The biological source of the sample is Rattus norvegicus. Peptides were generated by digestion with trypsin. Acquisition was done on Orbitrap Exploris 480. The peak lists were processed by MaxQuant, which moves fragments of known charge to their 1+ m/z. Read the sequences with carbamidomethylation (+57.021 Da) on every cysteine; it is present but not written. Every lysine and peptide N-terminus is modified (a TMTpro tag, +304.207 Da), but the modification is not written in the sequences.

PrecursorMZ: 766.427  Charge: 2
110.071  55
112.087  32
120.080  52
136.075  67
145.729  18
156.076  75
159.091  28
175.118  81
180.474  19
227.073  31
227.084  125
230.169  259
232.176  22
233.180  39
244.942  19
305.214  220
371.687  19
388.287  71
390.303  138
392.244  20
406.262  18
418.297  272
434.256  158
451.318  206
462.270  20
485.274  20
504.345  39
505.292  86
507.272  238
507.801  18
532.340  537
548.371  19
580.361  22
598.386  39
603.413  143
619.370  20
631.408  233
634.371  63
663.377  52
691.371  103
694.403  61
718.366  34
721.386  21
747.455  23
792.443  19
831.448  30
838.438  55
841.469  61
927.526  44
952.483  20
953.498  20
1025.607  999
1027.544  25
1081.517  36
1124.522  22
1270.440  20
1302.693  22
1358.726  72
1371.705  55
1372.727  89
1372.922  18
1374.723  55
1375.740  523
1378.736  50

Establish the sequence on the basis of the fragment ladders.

Given a precursor m/z of 766.427 and a charge of 2+, the neutral mass equals 1530.839 Da.

Reading the y ions from the C-terminus, with water plus a proton (19.018) as the start:
y1 451.318: +432.300 = K(+304.21)
y2 580.361: +129.043 = E
y3 694.403: +114.042 = N
y4 841.469: +147.066 = F
y5 1027.544: +186.075 = W
Taking the last y ion from MH+ leaves 504.30 = possibly A + E, after taking off the terminal +304.21 (order not shown)

b series, N-terminal residue first, counted from a proton (1.007):
b1 434.256: +433.249 = E with the terminal +304.21
b2 505.292: +71.036 = A
b3 691.371: +186.079 = W
b4 838.438: +147.067 = F
b5 952.483: +114.045 = N
b6 1081.517: +129.034 = E
(MH+ - H2O) less the final b ion: 432.32 = K(+304.21)

Peptide match EAWFNEK; calc. mass 1530.833 Da.

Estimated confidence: 0.99
Peak annotations: whole tag (305.21) | y1 (451.32) | b1 (434.26) | b3 (691.37) | b2 (505.29) | y3 (694.40) | y4 (841.47) | b4 (838.44) | a3 (663.38) | imm F (120.08) | b6 (1081.52) | imm W (159.09) | y5 (1027.54) | y2 (580.36) | b5 (952.48) | a1 (406.26)